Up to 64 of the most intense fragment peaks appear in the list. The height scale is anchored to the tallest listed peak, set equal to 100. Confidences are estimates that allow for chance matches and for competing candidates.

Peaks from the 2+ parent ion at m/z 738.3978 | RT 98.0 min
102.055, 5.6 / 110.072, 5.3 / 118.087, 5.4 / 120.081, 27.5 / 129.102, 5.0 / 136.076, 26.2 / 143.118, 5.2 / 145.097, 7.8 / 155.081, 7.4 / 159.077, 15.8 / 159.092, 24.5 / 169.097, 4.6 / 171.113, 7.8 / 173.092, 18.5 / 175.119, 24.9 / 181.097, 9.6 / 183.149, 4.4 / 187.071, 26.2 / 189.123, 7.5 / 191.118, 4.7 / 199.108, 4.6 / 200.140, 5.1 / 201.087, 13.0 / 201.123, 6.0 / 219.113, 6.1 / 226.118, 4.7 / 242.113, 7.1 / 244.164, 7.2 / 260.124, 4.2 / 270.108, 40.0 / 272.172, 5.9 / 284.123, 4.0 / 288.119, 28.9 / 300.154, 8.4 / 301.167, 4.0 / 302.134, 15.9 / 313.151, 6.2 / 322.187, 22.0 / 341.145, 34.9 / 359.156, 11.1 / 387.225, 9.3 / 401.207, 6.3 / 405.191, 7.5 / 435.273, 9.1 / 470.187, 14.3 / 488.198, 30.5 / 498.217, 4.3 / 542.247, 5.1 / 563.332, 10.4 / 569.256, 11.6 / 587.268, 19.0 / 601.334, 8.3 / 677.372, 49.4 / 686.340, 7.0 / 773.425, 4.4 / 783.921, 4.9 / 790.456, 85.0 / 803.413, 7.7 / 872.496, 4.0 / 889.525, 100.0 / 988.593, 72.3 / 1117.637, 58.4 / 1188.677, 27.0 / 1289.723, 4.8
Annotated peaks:
y1	175.119
y2	322.187
y3	435.273
y4	563.332
y5	677.372
y6	790.456
y7	889.525
y8	988.593
y9	1117.637
y10	1188.677
y11	1289.723
b2	187.071
b3	288.119
b4	359.156
b5	488.198
b6	587.268
b7	686.340
y6-NH3	773.425
y7-NH3	872.496
b3-H2O	270.108
b4-H2O	341.145
b5-H2O	470.187
b6-H2O	569.256
a2	159.077
a3	260.124
internal AT-CO	145.097
internal AT-H2O	155.081
internal AT	173.092
internal AE	201.087
internal TAE-H2O	284.123
internal AEV	300.154
internal TAE	302.134
imm(E)	102.055
imm(F)	120.081
Rank 1: DATAEVVLNQLFR, probability 0.99
Mods: none; Theoretical neutral mass: 1474.7780 Da; Explained intensity: 79%; Bonds covered: 11 of 12; From protein: DNA gyrase subunit A (gyrA, A1B8T7); Residues: 327-339; Species: Paracoccus denitrificans; Order taken from the database: D1-A2

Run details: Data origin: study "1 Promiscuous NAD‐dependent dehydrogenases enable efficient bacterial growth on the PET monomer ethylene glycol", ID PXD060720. The sample comes from Paracoccus denitrificans SD1. The sample: material: cells. Peptides were produced with trypsin as the protease. For these measurements the instrument was Orbitrap Exploris 480 and fragmentation was done by HCD.